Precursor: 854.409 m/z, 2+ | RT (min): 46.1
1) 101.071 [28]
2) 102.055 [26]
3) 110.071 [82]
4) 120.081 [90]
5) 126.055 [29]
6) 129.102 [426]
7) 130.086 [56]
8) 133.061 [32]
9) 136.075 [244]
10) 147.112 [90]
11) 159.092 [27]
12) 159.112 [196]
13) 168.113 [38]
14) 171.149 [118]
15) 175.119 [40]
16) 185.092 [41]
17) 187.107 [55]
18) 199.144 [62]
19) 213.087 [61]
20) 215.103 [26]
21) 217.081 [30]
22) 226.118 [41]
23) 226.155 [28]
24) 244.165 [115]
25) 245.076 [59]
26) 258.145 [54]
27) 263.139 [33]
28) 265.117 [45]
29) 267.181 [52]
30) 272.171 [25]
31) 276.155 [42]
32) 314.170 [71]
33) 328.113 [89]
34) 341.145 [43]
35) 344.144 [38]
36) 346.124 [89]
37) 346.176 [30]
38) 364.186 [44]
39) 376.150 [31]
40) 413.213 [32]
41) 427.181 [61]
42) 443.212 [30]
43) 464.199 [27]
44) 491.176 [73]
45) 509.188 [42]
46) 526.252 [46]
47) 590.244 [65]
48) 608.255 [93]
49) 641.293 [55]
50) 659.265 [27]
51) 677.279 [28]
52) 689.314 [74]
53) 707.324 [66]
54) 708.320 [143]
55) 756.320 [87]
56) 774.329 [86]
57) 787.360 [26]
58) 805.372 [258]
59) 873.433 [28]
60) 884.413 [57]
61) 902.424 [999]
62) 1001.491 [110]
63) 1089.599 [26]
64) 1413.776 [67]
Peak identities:
mz,ion
147.11,y1
464.20,y4
708.32,y6
805.37,y7
902.42,y8
1001.49,y9
199.14,b2
314.17,b3
443.21,b4
707.32,b6
129.10,y1-H2O
130.09,y1-NH3
787.36,y7-H2O
884.41,y8-H2O
526.25,b5-H2O
689.31,b6-H2O
171.15,a2
187.11,internal VD-CO
215.10,internal VD
217.08,internal DE-CO
245.08,internal DE
263.14,internal YV
265.12,internal TY
328.11,internal DET-H2O
344.14,internal VDE
346.12,internal DET
346.18,internal TYV-H2O
364.19,internal TYV
509.19,internal DETY
641.29,internal PPPFSD
659.27,internal PPFSDD
102.06,immonium E
120.08,immonium F
136.08,immonium Y
Peptide: VVDETYVPPPFSDDK
Conf.: confident, 99%
Elemental formula: C78H114N16O27; Share of listed intensity explained: 69%; Neutral mass: 1706.803 Da; Peptide ends: one end was not made by the enzyme

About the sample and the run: The protein sample was treated with trypsin for digestion. Instrument: Q Exactive HF-X.